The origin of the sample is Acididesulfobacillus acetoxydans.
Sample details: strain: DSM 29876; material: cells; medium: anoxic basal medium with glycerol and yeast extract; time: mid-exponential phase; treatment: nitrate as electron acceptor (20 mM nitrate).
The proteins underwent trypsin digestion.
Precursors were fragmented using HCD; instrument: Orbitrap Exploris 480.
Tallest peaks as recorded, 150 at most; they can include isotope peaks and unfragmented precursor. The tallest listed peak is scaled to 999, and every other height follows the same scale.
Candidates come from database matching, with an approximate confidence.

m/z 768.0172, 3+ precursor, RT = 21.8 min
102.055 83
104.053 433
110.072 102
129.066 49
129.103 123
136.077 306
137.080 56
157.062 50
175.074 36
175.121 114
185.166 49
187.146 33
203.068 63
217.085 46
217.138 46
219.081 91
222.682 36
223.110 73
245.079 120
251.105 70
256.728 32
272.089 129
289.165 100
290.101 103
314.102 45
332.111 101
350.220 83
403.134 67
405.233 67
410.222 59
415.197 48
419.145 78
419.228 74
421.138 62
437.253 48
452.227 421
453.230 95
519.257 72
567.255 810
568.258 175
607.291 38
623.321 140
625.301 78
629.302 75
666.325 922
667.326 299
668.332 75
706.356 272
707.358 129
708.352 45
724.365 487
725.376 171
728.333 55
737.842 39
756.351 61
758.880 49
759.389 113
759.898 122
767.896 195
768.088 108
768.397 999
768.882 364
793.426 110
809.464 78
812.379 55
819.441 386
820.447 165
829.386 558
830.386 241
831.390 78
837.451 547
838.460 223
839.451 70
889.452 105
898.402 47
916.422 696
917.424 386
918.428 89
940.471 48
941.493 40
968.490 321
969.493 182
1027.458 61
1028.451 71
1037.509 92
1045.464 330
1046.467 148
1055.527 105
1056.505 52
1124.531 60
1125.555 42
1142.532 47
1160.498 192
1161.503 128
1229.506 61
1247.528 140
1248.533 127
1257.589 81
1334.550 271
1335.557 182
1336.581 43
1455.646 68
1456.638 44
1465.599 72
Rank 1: LVHSGETIMSSDESYVDYNR
Estimated confidence: confident, 99%
Other candidates: none close
Modifications: none
Theoretical neutral mass: 2301.0219 Da
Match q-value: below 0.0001
Organism: Acididesulfobacillus acetoxydans
Measured neutral mass: 2301.030 Da
Order not fixed by the main ion series: L1-H3, G5-E6
Peak identities:
- 102.06: immonium E
- 104.05: immonium M
- 110.07: immonium H
- 136.08: immonium Y
- 137.08: immonium Y M+1
- 157.06: internal-SS-H2O
- 175.07: internal-SS
- 175.12: y1
- 185.17: a2
- 203.07: internal-SD
- 217.09: internal-ES
- 219.08: internal-MS
- 223.11: internal-SY-CO
- 245.08: internal-DE
- 251.11: internal-SY
- 272.09: internal-SSD-H2O
- 289.17: y2
- 290.10: internal-SSD
- 314.10: internal-SDE-H2O
- 332.11: internal-SDE
- 350.22: b3
- 410.22: b8-H2O 2+
- 415.20: y6 2+
- 419.15: internal-SSDE
- 419.23: b8 2+
- 437.25: b4
- 452.23: y3
- 453.23: y3 M+1
- 519.26: b10-H2O 2+
- 567.26: y4
- 568.26: y4 M+1
- 623.32: b6
- 629.30: b12 2+
- 666.33: y5
- 667.33: y5 M+1
- 668.33: y5 M+2
- 706.36: b7-H2O
- 707.36: b7-H2O M+1
- 724.37: b7
- 728.33: b14-H2O 2+
- 819.44: b8-H2O
- 820.45: b8-H2O M+1
- 829.39: y6
- 830.39: y6 M+1
- 831.39: y6 M+2
- 837.45: b8
- 838.46: b8 M+1
- 898.40: y7-H2O
- 916.42: y7
- 917.42: y7 M+1
- 918.43: y7 M+2
- 968.49: b9
- 969.49: b9 M+1
- 1027.46: y8-H2O
- 1028.45: y8-NH3
- 1037.51: b10-H2O
- 1045.46: y8
- 1046.47: y8 M+1
- 1055.53: b10
- 1124.53: b11-H2O
- 1160.50: y9
- 1161.50: y9 M+1
- 1229.51: y10-H2O
- 1247.53: y10
- 1248.53: y10 M+1
- 1257.59: b12
- 1334.55: y11
- 1335.56: y11 M+1
- 1455.65: b14-H2O
- 1456.64: b14-H2O M+1
- 1465.60: y12